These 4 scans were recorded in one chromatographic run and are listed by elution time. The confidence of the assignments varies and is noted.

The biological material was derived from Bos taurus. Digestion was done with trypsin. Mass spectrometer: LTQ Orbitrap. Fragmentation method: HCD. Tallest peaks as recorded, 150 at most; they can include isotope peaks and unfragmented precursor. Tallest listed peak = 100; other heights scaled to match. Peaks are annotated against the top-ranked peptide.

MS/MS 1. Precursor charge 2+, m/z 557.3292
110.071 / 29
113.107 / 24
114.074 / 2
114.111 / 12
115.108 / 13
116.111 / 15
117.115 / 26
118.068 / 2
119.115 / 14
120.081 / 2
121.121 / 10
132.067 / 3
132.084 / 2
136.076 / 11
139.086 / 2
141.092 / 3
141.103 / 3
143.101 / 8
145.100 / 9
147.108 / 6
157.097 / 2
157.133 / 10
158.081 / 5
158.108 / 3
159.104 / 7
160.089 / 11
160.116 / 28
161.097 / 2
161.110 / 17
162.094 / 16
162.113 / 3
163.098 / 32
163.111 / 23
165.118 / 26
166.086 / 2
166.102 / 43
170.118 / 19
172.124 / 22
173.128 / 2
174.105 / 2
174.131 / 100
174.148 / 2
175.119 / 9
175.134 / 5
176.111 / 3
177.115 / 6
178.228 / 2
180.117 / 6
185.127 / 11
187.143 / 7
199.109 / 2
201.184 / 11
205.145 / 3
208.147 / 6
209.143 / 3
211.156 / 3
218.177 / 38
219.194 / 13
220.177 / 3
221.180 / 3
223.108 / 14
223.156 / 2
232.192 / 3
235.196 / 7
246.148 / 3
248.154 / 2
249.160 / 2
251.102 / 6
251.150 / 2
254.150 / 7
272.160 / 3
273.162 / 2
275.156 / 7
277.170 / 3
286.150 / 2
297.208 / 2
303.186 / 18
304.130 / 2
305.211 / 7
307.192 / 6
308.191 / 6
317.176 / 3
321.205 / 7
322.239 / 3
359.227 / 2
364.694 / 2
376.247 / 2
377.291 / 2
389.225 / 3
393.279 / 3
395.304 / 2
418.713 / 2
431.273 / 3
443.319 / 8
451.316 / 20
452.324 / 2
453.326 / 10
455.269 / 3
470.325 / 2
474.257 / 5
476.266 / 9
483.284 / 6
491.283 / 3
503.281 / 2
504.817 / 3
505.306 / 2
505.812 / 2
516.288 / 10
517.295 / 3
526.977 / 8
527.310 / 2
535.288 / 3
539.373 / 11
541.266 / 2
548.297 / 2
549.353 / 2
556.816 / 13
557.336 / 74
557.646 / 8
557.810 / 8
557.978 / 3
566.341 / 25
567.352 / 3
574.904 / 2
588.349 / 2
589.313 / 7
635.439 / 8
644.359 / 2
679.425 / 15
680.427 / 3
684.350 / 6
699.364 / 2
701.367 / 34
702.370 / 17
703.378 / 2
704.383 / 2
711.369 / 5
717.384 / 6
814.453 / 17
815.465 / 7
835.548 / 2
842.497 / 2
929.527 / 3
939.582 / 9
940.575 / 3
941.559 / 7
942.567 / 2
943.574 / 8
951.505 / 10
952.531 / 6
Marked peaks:
y1 +K(itraq8): 451.32
y2 +D: 566.34
y3 +L: 679.43
y4 +Y: 842.50
y5 +S: 929.53
b2 +LA: 185.13
b3 +S: 272.16
b5 +YL: 548.30
b3-H2O: 254.15
a2: 157.13
imm Y: 136.08
intact tag: 305.21
reporter ion: 113.11
reporter ion: 114.11
reporter ion: 115.11
reporter ion: 116.11
reporter ion: 117.12
reporter ion: 119.12
reporter ion: 121.12
y1 isotope: 452.32
y3 isotope: 680.43
Putative peptide: LASYLDK(itraq8)
ID confidence: more likely than not

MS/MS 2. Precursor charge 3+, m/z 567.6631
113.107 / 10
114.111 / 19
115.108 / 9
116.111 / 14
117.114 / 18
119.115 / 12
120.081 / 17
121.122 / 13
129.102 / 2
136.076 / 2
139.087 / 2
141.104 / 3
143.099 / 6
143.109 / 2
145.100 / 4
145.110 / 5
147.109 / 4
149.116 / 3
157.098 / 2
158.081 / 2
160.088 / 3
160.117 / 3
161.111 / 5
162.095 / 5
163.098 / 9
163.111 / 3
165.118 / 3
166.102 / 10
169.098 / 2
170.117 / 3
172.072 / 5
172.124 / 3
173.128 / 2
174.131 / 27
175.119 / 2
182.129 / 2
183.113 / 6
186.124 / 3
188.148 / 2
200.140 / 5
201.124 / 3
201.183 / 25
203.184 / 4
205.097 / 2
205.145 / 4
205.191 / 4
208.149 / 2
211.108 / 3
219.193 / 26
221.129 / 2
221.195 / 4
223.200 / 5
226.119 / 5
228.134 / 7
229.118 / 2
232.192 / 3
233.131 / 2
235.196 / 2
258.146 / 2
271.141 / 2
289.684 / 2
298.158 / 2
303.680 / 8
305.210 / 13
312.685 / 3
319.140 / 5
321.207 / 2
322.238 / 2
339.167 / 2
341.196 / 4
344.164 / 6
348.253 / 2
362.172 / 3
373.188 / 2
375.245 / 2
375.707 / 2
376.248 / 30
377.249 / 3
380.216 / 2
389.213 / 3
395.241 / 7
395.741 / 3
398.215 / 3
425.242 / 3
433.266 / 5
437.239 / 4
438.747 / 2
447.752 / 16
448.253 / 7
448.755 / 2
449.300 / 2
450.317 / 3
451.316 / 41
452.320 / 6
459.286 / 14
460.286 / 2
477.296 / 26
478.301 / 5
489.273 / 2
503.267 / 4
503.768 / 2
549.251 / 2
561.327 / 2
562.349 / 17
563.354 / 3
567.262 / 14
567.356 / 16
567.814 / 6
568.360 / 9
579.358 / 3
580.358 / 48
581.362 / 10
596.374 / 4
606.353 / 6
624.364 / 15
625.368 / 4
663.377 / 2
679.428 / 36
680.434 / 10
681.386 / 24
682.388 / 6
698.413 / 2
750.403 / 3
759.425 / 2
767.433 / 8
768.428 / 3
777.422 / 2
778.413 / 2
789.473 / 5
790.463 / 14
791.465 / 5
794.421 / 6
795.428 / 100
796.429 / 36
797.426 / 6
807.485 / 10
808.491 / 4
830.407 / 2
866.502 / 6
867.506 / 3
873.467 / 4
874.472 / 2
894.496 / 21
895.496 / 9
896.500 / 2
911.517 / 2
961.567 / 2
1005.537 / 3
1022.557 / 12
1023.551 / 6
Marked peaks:
y1 +K(itraq8): 451.32
y2 +E: 580.36
y3 +V: 679.43
y4 +Q: 807.49
y9^2+: 663.38
b1 +(itraq8)-A: 376.25
b2 +T: 477.30
b3 +F: 624.36
b4 +G: 681.39
b5 +N: 795.43
b6 +V: 894.50
b7 +Q: 1022.56
y2-H2O: 562.35
y4-H2O: 789.47
y4-NH3: 790.46
y4-H2O^2+: 395.24
b2-H2O: 459.29
b3-H2O: 606.35
b5-H2O: 777.42
b7-NH3: 1005.54
a1: 348.25
a2: 449.30
a3: 596.37
a5: 767.43
a6: 866.50
internal GN: 172.07
internal VQ-CO: 200.14
internal VE-CO: 201.12
internal FG: 205.10
internal VE-H2O: 211.11
internal VQ: 228.13
internal VE: 229.12
internal GNV: 271.14
internal FGN: 319.14
intact tag: 305.21
reporter ion: 113.11
reporter ion: 114.11
reporter ion: 115.11
reporter ion: 116.11
reporter ion: 117.11
reporter ion: 119.12
reporter ion: 121.12
b1 isotope: 377.25
y4-H2O^2+ isotope: 395.74
y1 isotope: 452.32
b2-H2O isotope: 460.29
b2 isotope: 478.30
y2-H2O isotope: 563.35
y2 isotope: 581.36
b3 isotope: 625.37
y3 isotope: 680.43
b4 isotope: 682.39
y4-NH3 isotope: 791.47
b5 isotope: 796.43
b5 2nd isotope: 797.43
y4 isotope: 808.49
a6 isotope: 867.51
b6 isotope: 895.50
b6 2nd isotope: 896.50
Putative peptide: (itraq8)-ATFGNVQVEK(itraq8)
ID confidence: almost certain
Modifications: an iTRAQ 8-plex tag on the N-terminus and an iTRAQ 8-plex tag on K10
Molecular formula: C62[13C]14H125N19[15N]2O22
Calculated mass: 1699.9718 Da
Protein's organism: Bos taurus

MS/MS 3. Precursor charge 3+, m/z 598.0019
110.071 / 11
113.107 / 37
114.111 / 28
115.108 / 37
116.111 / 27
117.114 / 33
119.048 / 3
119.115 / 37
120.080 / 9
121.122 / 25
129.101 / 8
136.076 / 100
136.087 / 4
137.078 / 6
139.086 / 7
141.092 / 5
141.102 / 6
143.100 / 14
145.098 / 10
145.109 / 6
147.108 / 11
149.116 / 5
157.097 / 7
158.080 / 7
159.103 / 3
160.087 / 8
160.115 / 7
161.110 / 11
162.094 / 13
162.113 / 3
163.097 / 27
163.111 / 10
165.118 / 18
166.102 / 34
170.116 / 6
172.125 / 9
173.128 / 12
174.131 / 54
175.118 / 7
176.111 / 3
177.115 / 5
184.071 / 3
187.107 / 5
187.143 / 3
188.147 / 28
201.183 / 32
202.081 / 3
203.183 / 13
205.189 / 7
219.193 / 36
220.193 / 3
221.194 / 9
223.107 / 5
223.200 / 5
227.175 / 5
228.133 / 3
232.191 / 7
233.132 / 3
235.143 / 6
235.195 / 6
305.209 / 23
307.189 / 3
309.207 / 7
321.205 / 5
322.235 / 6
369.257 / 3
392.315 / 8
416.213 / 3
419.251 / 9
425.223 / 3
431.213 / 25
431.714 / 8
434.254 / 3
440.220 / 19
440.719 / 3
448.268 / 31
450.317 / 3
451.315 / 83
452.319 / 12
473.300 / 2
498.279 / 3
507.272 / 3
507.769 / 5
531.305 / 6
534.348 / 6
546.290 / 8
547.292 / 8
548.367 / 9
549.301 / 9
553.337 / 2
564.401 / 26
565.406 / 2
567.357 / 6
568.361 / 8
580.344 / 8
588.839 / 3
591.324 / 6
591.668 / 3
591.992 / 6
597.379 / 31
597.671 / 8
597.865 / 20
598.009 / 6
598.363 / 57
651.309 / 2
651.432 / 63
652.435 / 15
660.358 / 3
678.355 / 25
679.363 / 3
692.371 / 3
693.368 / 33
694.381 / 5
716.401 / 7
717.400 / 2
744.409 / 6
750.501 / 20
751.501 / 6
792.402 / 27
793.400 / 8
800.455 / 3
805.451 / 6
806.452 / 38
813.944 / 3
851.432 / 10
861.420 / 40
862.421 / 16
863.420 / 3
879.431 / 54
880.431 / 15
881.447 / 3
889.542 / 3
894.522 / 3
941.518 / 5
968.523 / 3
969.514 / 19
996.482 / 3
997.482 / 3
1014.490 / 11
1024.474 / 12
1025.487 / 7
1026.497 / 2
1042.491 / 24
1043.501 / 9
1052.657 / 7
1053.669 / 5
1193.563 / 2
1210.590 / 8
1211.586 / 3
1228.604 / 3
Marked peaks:
y1 +K(itraq8): 451.32
y2 +L: 564.40
y3 +S: 651.43
y4 +V: 750.50
b1 +(itraq8)-E(me): 448.27
b3 +TE: 678.36
b4 +N: 792.40
b5 +S: 879.43
b6 +Y: 1042.49
b8 +VS: 1228.60
y7-NH3^2+: 549.30
b2-H2O: 531.31
b3-H2O: 660.36
b5-H2O: 861.42
b6-H2O: 1024.47
b8-H2O: 1210.59
a5: 851.43
precursor-H2O^3+: 591.99
imm Y: 136.08
intact tag: 305.21
reporter ion: 113.11
reporter ion: 114.11
reporter ion: 115.11
reporter ion: 116.11
reporter ion: 117.11
reporter ion: 119.12
reporter ion: 121.12
imm Y isotope: 137.08
y1 isotope: 452.32
y2 isotope: 565.41
y3 isotope: 652.44
b3 isotope: 679.36
y4 isotope: 751.50
b4 isotope: 793.40
b5-H2O isotope: 862.42
b5-H2O 2nd isotope: 863.42
b5 isotope: 880.43
b6 isotope: 1043.50
b8-H2O isotope: 1211.59
Putative peptide: (itraq8)-E(me)TENSYVSLK(itraq8)
ID confidence: highly likely
Modifications: an iTRAQ 8-plex tag on the N-terminus, methylation on E1 and an iTRAQ 8-plex tag on K10
Molecular formula: C65[13C]14H130N18[15N]2O26
Calculated mass: 1790.9876 Da
Protein's organism: Bos taurus

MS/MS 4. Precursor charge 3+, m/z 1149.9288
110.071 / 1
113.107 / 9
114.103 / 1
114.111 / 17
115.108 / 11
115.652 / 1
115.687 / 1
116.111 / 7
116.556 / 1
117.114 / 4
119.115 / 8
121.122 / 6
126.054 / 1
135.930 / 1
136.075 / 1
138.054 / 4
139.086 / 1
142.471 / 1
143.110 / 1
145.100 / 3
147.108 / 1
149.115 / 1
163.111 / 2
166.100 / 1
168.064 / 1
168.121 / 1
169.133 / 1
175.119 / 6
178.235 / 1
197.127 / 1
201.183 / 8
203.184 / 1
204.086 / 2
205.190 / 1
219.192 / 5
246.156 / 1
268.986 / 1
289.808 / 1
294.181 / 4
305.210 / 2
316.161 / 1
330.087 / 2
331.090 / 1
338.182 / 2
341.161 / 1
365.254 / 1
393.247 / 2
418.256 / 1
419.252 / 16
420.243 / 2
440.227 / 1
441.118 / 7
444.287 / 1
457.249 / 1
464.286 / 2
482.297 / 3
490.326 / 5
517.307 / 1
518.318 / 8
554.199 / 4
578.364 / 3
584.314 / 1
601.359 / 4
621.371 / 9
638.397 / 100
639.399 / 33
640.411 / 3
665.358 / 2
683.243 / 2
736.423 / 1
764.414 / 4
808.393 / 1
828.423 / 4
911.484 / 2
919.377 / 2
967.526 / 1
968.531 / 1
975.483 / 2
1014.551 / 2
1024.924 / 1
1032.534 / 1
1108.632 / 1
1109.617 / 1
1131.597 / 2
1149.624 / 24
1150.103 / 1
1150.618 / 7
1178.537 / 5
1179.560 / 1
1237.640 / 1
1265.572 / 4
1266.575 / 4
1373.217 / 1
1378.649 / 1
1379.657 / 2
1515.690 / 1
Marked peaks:
y1 +R: 175.12
y2 +A: 246.16
y4 +VV: 444.29
y6 +PP: 638.40
y10: 1108.63
y11 +E: 1237.64
b1 +(itraq8)-N: 419.25
b2 +V: 518.32
b3 +M(ox): 665.36
b4 +Y: 828.42
b5 +F: 975.48
y6-NH3: 621.37
b3-CH4SO: 601.36
a2: 490.33
internal PV-CO: 169.13
internal PV: 197.13
internal PPV: 294.18
internal PPVV: 393.25
internal PPVVA: 464.29
imm Y: 136.08
intact tag: 305.21
reporter ion: 113.11
reporter ion: 114.10
reporter ion: 114.11
reporter ion: 115.11
reporter ion: 116.11
reporter ion: 117.11
reporter ion: 119.12
reporter ion: 121.12
y6 isotope: 639.40
Putative peptide: (itraq8)-NVM(ox)YFGGNSDASTIK(itraq8)ENQIDPPVVAR as its M+1 isotope
ID confidence: more likely than not
Also possible: (itraq8)-NVM(ox)YFGGN(deam)SDASTIK(itraq8)ENQIDPPVVAR [less likely]
A deamidated peptide is hard to tell from a heavier isotope of the unmodified one.
Protein's organism: Bos taurus